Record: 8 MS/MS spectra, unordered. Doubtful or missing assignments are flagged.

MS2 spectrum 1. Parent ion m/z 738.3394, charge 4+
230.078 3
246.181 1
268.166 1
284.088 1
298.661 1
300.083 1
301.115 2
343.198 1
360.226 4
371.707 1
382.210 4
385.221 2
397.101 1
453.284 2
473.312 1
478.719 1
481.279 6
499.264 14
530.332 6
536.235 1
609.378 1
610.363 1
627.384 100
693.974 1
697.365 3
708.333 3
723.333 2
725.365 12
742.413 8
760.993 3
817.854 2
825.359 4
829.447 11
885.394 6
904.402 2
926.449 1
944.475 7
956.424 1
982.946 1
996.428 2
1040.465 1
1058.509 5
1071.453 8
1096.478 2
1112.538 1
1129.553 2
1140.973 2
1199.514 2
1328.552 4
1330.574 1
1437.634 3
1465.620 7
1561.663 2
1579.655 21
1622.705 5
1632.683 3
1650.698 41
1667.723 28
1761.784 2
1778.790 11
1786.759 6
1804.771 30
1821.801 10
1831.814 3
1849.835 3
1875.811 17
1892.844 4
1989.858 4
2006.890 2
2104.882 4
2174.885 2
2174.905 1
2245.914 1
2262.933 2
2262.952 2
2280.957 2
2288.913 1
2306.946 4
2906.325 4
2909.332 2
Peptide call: LRDNPEC[Carbamidomethyl]ADQEHNAKAN[Deamidated]DQDPGLNVK with an M+1 precursor
ID confidence: likely
Alternatives: LRDNPEC[Carbamidomethyl]ADQEHNAKANDQ[Deamidated]DPGLNVK with an M+1 precursor [unlikely]
Precursor neutral mass: 2949.328 Da (M+1 peak)
Fragment ions, assuming the first: y(6) 627.384, b(14) 1650.698, b(13) 1579.655, b(4) 499.264, b(6) 725.365, b(15) 1778.790, b(9) 1071.453, y(7) 742.413, b(12) 1465.620, b(7) 885.394, int(PGLNV) 481.279, y(5) 530.332, a(14) 1622.705, int(PGLN) 382.210, b(11) 1328.552, y(3) 360.226, a(6) 697.365, b(16)-H2O 1831.814, b(14)-H2O 1632.683, b(16) 1849.835, int(DN) 230.078, b(6)-NH3 708.333, b(13)-H2O 1561.663, b(3) 385.221, b(15)-NH3 1761.784, b(10) 1199.514, b(8)++ 478.719, y(2) 246.181, y(4) 473.312, b(17)++ 982.946, b(9)++ 536.235, y(6)-NH3 610.363, y(3)-NH3 343.198, y(7)++ 371.707, b(5)++ 298.661, int(PGL) 268.166, b(18)+++ 693.974, b(8) 956.424

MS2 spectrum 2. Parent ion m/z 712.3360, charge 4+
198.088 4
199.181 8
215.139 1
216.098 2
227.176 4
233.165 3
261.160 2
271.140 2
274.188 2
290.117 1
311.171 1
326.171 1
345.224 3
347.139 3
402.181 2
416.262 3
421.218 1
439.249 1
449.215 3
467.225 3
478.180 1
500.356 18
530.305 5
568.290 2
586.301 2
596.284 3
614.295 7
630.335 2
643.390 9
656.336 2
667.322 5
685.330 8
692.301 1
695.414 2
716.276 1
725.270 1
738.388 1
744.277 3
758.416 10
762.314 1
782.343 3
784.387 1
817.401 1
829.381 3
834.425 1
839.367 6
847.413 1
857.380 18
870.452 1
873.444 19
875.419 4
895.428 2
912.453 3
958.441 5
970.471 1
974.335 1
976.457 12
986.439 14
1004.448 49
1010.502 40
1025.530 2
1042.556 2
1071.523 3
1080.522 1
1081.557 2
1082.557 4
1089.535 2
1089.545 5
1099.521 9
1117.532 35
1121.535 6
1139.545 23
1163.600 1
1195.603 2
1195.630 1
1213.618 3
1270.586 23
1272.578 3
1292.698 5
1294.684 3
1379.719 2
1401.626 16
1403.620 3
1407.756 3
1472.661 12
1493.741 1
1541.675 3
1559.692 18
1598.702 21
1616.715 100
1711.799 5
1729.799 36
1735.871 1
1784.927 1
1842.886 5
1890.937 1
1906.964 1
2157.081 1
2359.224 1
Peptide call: ELSHFAN[Deamidated]GFLIGSAMMEHDDLNAAVR
ID confidence: probable
Bonds covered: 20 of 25
Precursor neutral mass: 2845.315 Da
Fragment ions: y(15) 1616.715, b(9) 1004.448, y(9) 1010.502, y(16) 1729.799, b(10) 1117.532, y(11) 1270.586, y(10) 1139.545, y(15)-H2O 1598.702, y(8) 873.444, b(8) 857.380, y(14) 1559.692, y(12) 1401.626, b(9)-H2O 986.439, y(13) 1472.661, a(9) 976.457, y(7) 758.416, y(6) 643.390, b(10)-H2O 1099.521, int(LI-CO) 199.181, b(6) 685.330, b(5) 614.295, b(8)-H2O 839.367, y(10)-H2O 1121.535, y(16)-H2O 1711.799, y(17) 1842.886, y(5) 530.305, b(6)-H2O 667.322, int(GSA-H2O) 198.088, int(LI) 227.176, y(14)-H2O 1541.675, b(5)-H2O 596.284, int(FL-CO) 233.165, b(4) 467.225, b(4)-H2O 449.215, y(4) 416.262, b(7)-H2O 782.343, a(8) 829.381, y(3) 345.224, int(GSAM) 347.139, a(5) 586.301, int(GSA) 216.098, int(FL) 261.160, a(10) 1089.535, y(2) 274.188, a(2) 215.139, int(SAM) 290.117

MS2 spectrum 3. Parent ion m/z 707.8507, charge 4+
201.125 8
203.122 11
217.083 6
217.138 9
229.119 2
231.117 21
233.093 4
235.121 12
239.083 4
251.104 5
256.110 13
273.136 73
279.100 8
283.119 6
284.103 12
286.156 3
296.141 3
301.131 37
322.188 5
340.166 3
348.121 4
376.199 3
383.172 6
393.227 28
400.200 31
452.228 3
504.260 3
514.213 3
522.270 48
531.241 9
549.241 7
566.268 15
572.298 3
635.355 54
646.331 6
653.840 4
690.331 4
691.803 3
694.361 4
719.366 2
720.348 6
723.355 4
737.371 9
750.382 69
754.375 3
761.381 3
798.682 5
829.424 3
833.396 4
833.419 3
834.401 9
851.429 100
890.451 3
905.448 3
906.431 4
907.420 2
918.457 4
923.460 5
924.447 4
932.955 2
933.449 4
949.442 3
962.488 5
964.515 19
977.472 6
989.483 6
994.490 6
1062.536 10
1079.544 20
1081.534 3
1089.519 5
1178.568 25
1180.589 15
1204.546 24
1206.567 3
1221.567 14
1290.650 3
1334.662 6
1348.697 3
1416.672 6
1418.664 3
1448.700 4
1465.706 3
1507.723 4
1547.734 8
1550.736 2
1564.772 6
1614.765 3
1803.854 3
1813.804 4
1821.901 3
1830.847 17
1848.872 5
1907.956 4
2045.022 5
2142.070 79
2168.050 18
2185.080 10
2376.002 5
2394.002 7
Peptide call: no reliable match
Precursor neutral mass: 2827.374 Da

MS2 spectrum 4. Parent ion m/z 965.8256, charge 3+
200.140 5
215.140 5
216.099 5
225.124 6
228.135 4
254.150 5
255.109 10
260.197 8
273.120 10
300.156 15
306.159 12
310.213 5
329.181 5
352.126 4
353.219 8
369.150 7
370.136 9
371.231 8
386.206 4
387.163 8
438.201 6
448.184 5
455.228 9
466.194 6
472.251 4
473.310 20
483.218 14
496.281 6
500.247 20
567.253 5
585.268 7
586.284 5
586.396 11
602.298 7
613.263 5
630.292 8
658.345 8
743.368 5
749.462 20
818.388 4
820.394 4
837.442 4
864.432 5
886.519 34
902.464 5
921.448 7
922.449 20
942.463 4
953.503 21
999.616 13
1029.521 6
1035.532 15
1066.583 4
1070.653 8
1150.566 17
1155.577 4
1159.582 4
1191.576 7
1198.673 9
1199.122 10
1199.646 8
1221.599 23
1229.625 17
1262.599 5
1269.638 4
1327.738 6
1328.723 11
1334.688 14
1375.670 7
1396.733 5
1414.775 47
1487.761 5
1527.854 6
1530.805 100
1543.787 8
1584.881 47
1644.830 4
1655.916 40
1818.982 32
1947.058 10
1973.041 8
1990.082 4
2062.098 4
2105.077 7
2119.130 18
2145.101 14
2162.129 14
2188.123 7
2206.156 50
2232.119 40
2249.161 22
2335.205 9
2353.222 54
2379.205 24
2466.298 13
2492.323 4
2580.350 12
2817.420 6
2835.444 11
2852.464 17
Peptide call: NGTNLFSGDK[Carbamyl]YAGLSEQALHYIGGVIK
ID confidence: probable
Bonds covered: 17 of 26
Precursor neutral mass: 2894.455 Da
Fragment ions: y(13) 1414.775, y(15) 1584.881, y(16) 1655.916, y(21)-NH3 2232.119, y(8) 886.519, y(17) 1818.982, y(22)-NH3 2379.205, y(21) 2249.161, b(5) 500.247, y(5) 473.310, y(7) 749.462, y(20)-NH3 2145.101, y(20) 2162.129, b(5)-NH3 483.218, y(6) 586.396, b(3) 273.120, b(3)-H2O 255.109, b(4)-NH3 370.136, y(2) 260.197, b(6)-NH3 630.292, y(18)-NH3 1973.041, b(4) 387.163, b(4)-H2O 369.150, y(14) 1527.854, y(12) 1327.738, int(NL-CO) 200.140, int(TNL) 329.181, int(TN) 216.099, y(18) 1990.082, int(NL) 228.135, a(5) 472.251, int(GTNL) 386.206

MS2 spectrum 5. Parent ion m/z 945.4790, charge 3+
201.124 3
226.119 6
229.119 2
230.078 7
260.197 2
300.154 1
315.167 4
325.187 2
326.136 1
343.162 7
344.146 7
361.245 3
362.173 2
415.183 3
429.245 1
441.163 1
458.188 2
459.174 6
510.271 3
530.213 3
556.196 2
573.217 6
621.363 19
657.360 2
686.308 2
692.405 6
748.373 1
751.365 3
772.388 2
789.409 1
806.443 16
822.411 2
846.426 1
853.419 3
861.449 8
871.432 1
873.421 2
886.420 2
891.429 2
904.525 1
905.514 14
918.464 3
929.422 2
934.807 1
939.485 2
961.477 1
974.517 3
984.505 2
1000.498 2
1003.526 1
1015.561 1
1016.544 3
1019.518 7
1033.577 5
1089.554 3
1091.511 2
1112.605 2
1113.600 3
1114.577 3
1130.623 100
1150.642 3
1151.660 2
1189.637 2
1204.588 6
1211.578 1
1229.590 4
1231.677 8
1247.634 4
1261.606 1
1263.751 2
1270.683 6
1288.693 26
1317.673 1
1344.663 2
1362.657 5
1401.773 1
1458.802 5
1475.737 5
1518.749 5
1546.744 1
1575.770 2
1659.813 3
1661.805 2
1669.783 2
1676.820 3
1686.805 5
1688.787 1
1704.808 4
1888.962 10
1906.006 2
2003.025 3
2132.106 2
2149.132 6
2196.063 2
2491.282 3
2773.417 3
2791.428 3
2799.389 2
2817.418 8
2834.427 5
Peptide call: [Carbamyl]-ADLDDIKDGKDFGIGTPQVNAPYTLK
ID confidence: probable
Bonds covered: 19 of 25
Precursor neutral mass: 2833.415 Da
Fragment ions: y(10) 1130.623, y(12) 1288.693, y(5) 621.363, y(7) 806.443, y(8) 905.514, y(11) 1231.677, int(DLD) 344.146, b(2) 230.078, b(3) 343.162, int(DLDD) 459.174, int(PQ) 226.119, y(20) 2149.132, y(12)-H2O 1270.683, y(6) 692.405, b(5) 573.217, y(9) 1033.577, a(14) 1518.749, y(14) 1458.802, p 2834.427, b(16)-H2O 1686.805, a(3) 315.167, b(16) 1704.808, y(10)-NH3 1113.600, int(PQVNA) 510.271, int(DL-CO) 201.124, y(19)-H2O 2003.025, y(9)-NH3 1016.544, a(16) 1676.820, y(3) 361.245, y(10)-H2O 1112.605, int(DL) 229.119, y(2) 260.197, int(PQV) 325.187, y(20)-NH3 2132.106, b(8) 929.422, b(4) 458.188, y(18) 1906.006, b(21)-H2O 2196.063, int(PYT) 362.173, b(25)++ 1344.663, p-H2O+++ 939.485, b(6) 686.308, y(7)-NH3 789.409, int(KDGK) 429.245, y(9)-H2O 1015.561, y(13) 1401.773, b(14) 1546.744

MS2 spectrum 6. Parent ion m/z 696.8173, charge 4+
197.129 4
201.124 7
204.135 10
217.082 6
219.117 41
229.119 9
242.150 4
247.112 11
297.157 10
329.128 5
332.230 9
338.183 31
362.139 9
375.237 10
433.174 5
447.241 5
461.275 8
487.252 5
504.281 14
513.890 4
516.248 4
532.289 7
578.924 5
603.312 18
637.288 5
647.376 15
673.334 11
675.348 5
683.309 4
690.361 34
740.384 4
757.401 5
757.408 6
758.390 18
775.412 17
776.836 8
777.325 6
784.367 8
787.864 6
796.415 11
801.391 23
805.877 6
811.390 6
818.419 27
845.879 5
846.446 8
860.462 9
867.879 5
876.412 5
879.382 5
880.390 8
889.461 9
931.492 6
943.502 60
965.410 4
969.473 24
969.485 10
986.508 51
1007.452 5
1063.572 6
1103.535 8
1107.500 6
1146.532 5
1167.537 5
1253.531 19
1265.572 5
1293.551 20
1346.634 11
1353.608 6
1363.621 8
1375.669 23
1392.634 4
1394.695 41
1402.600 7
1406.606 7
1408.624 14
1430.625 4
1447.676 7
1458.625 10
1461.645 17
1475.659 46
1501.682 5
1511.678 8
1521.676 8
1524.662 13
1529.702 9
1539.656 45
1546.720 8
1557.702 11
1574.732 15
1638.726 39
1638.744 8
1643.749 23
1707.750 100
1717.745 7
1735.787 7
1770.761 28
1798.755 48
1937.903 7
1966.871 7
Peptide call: M[Oxidation]VDALQFHEEHGEVC[Carbamidomethyl]PAQWEK[Carbamyl]GK
ID confidence: probable
Bonds covered: 12 of 22
Precursor neutral mass: 2783.240 Da
Fragment ions: y(8) 986.508, b(15) 1798.755, b(13)-CH4SO 1475.659, b(13) 1539.656, a(2) 219.117, b(14) 1638.726, y(5) 690.361, a(15) 1770.761, y(6) 818.419, y(8)-NH3 969.473, y(6)-NH3 801.391, b(14)-CH4SO 1574.732, y(4) 504.281, y(5)-NH3 673.334, b(2) 247.112, y(3) 375.237, y(7)+++ 297.157, y(2) 204.135, b(3) 362.139, y(7) 889.461, b(4) 433.174, int(C[Carbamidomethyl]PA) 329.128, y(4)-NH3 487.252, y(9) 1146.532, y(19)-H2O++ 1167.537, b(13)+++ 513.890, p++ 1392.634

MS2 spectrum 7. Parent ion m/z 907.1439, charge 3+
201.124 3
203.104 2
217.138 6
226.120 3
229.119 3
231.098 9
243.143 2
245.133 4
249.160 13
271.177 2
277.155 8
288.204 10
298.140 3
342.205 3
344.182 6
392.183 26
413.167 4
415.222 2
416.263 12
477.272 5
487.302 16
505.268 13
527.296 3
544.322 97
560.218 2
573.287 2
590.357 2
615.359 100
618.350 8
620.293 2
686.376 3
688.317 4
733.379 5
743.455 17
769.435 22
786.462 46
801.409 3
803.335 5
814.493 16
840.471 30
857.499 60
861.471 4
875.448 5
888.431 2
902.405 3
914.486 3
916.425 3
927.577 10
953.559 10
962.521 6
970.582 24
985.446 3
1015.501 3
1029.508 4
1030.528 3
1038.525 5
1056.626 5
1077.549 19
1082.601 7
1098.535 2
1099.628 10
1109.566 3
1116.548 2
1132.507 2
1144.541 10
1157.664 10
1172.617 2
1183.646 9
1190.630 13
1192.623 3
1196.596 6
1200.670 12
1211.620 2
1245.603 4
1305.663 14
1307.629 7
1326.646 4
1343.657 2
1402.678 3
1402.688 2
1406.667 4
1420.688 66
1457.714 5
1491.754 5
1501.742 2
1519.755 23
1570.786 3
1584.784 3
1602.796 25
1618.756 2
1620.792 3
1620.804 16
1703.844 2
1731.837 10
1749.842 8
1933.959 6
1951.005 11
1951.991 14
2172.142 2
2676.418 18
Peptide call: IYDLLDKTDIDDVTELAK[Carbamyl]AGAQIR
ID confidence: probable
Bonds covered: 21 of 23
Precursor neutral mass: 2718.410 Da
Fragment ions: y(6) 615.359, y(5) 544.322, b(12) 1420.688, y(8) 857.499, y(7) 786.462, y(8)-NH3 840.471, b(3) 392.183, b(14)-H2O 1602.796, y(9) 970.582, b(13) 1519.755, y(7)-NH3 769.435, b(9) 1077.549, y(4) 487.302, b(14) 1620.804, b(11) 1305.663, b(10) 1190.630, b(4) 505.268, a(2) 249.160, y(11) 1200.670, y(3) 416.263, y(10) 1099.628, b(15)-H2O 1731.837, y(2) 288.204, y(9)-NH3 953.559, y(11)-NH3 1183.646, int(TE) 231.098, b(2) 277.155, b(15) 1749.842, b(5) 618.350, y(10)-NH3 1082.601, b(8) 962.521, b(17) 1933.959, int(TEL) 344.182, a(13) 1491.754, b(6) 733.379, a(4) 477.272, b(7) 861.471, int(DLL) 342.205, int(DL) 229.119, int(VT) 201.124, b(12)-H2O 1402.678, y(5)-NH3 527.296, int(AK[Carbamyl]) 243.143, a(5) 590.357, int(TE-CO) 203.104, b(10)-H2O 1172.617, int(TELA) 415.222, b(13)-H2O 1501.742, y(2)-NH3 271.177

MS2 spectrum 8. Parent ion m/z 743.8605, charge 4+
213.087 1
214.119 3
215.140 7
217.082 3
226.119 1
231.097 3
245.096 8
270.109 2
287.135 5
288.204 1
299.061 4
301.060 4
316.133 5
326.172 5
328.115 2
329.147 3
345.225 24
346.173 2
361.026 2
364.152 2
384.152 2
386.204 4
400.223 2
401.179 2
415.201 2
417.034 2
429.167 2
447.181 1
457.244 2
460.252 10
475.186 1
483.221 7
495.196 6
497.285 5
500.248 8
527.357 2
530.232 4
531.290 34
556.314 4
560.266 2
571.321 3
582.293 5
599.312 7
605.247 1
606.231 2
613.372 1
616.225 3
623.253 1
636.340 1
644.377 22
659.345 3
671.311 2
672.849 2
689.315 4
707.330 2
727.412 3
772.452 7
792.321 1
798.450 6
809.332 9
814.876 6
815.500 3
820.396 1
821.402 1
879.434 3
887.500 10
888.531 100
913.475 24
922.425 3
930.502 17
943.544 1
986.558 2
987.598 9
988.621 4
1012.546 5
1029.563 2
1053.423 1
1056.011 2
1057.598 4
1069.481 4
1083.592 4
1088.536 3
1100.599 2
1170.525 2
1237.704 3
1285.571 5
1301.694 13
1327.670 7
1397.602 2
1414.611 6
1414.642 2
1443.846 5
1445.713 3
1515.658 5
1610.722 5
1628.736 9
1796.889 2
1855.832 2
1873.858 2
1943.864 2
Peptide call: ITESEFLWQHNQDPM[Oxidation]AVDK[Carbamyl]LADGIR
ID confidence: probable
Bonds covered: 12 of 24
Precursor neutral mass: 2971.413 Da
Fragment ions: y(5) 531.290, y(3) 345.225, y(8)-NH3 913.475, y(6) 644.377, y(8) 930.502, y(4) 460.252, b(13) 1628.736, b(2) 215.140, y(12)-NH3 1327.670, int(HNQD) 495.196, y(7)-NH3 798.450, b(13)++ 814.876, int(PM[Oxidation]A) 316.133, b(3)-H2O 326.172, b(13)-H2O 1610.722, y(9)-NH3 1012.546, b(6)-H2O 689.315, y(10)-NH3 1083.592, int(VDK[Carbamyl]) 386.204, int(PM[Oxidation]AVD) 530.232, y(9) 1029.563, y(12)++ 672.849, b(6) 707.330, b(16) 1943.864, y(8)-NH3++ 457.244, int(PM[Oxidation]AV) 415.201, int(SEF) 364.152, b(5) 560.266, y(10) 1100.599, y(2) 288.204

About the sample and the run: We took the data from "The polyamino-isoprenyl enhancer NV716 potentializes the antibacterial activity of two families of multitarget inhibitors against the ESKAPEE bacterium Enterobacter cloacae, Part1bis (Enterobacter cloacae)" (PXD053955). The specimen is from Enterobacter cloacae. Proteins were subjected to digestion with trypsin. Recorded on Q Exactive Plus. Processing: isotope clusters collapsed and converted to charge 1; other peaks left as measured.